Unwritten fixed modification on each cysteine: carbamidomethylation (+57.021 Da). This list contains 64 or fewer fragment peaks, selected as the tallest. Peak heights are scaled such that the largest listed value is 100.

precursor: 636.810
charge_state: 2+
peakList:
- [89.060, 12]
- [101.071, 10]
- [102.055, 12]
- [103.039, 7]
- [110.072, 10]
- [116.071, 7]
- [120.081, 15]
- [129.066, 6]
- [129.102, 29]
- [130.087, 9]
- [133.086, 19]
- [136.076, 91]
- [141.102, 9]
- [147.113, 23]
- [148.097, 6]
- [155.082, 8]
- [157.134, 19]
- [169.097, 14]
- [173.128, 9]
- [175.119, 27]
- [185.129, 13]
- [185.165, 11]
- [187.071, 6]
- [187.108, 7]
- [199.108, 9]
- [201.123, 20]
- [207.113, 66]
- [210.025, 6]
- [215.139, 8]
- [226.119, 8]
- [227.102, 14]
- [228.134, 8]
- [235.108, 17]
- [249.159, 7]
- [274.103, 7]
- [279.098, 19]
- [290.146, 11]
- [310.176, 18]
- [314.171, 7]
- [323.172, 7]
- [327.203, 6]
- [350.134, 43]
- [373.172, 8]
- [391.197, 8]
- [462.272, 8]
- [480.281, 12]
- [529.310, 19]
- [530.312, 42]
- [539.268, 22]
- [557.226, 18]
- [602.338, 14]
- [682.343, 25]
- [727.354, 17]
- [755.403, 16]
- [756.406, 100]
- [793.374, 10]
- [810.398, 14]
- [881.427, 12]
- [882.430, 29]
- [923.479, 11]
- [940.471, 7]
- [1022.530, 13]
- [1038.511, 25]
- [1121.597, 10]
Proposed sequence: AYDLQSDAVYK
Est. probability: 99%
PTMs: none | Backbone bonds with an ion: 7 of 10 | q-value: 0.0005 | Protein: Nebulin (Neb, A0A571BF58) | Position in protein: 3856-3866 | Neutral mass: 1271.605 Da
Annotation: 101.071 is imm Q, 129.102 is y(1)-18, 130.087 is y(1)-17, 136.076 is imm Y, 147.113 is y(1), 207.113 is a(2), 235.108 is b(2), 274.103 is internal-SDA, 310.176 is y(2), 350.134 is b(3), 373.172 is internal-SDAV, 462.272 is y(4)-18, 480.281 is y(4), 682.343 is y(6), 793.374 is y(7)-17, 810.398 is y(7), 923.479 is y(8), 1038.511 is y(9)

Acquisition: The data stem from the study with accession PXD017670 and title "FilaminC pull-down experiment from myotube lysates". Species in the dataset: Homo sapiens and Mus musculus. Recorded for this sample: strain: C2 myotubes; material: myotube lysate pull-down eluate (gel band). The digestion used trypsin. The instrument used was Q Exactive. Where isotope peaks gave a fragment's charge, it was converted to its singly charged m/z.